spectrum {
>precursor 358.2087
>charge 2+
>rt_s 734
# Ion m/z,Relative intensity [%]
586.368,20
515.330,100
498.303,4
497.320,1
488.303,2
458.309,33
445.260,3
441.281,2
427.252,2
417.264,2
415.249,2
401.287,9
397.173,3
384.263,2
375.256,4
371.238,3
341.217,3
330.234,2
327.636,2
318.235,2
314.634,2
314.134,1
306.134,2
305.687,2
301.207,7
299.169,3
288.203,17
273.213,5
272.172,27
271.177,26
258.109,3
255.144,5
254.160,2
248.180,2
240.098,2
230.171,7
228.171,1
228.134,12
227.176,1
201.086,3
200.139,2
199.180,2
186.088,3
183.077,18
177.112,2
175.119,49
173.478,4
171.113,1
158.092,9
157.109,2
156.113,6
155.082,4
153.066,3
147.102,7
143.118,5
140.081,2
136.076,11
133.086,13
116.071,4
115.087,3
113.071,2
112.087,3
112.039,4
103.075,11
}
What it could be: {"[Acetyl]-SAGGILR": 0.98}
Monoisotopic mass: 714.4024 Da
Precursor error: +0.6 ppm
Explained intensity: 66%
Bond coverage: 6 of 6
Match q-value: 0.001
Neutral mass: 714.403 Da
Order not shown by the fragments: none
Ion assignments: 112.09 (immonium R-NH3), 143.12 (int. GI-CO), 157.11 (y1-H2O), 158.09 (y1-NH3), 171.11 (int. GI), 175.12 (y1), 183.08 (b2-H2O), 186.09 (int. AGG), 199.18 (int. IL-CO), 201.09 (b2), 227.18 (int. IL), 228.13 (int. GGI), 240.10 (b3-H2O), 258.11 (b3), 271.18 (y2-NH3), 288.20 (y2), 299.17 (int. AGGI), 341.22 (int. GGIL), 384.26 (y3-NH3), 401.29 (y3), 441.28 (y4-NH3), 458.31 (y4), 498.30 (y5-NH3), 515.33 (y5), 586.37 (y6)

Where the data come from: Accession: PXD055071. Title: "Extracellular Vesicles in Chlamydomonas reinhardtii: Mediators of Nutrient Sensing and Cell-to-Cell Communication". Sampled organism(s): Chlamydomonas reinhardtii. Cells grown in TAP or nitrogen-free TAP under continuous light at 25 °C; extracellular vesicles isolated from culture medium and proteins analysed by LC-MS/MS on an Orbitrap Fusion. Recorded for this sample: material: extracellular vesicles from culture medium. Digestion of the proteins employed trypsin. Acquisition: HCD on Orbitrap Fusion.